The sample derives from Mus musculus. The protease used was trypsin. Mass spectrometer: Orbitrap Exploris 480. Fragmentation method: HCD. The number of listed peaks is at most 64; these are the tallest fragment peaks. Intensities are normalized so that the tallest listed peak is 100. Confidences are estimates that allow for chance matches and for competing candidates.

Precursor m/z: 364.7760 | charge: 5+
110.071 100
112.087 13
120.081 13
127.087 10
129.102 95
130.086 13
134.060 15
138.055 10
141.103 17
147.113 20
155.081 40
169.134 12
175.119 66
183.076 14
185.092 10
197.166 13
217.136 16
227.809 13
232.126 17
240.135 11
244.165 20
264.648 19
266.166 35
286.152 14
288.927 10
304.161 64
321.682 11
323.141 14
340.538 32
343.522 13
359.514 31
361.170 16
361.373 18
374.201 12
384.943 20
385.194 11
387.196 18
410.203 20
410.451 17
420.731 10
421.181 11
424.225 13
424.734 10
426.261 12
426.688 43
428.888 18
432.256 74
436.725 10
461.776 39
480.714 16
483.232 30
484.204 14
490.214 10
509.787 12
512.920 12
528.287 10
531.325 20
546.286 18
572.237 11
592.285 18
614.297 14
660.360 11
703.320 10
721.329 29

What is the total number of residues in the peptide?
Residue count: 15.

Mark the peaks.
m/z 175.119: y1+ +R
m/z 304.161: y2+ +E
m/z 432.256: y3+ +K
m/z 531.325: y4+ +V
m/z 266.166: y4++
m/z 660.360: y5+ +E
m/z 428.888: y10+++
m/z 512.920: y12+++ +HD
m/z 183.076: b2+ +[-17.0265]-QA
m/z 421.181: b4+ +TH
m/z 286.152: y2-H2O+
m/z 321.682: y5-H2O++
m/z 436.725: y7-H2O++
m/z 572.237: b10-NH3++
m/z 155.081: a2+
m/z 361.170: precursor-H2O^5
m/z 361.373: precursor-NH3^5
m/z 110.071: imm. H
m/z 112.087: imm. R-NH3

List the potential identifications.
1. [-17.0265]-QATHDHEKETEVKER	confident, 99%

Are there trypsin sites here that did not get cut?
2, C-terminal to K8 and K13.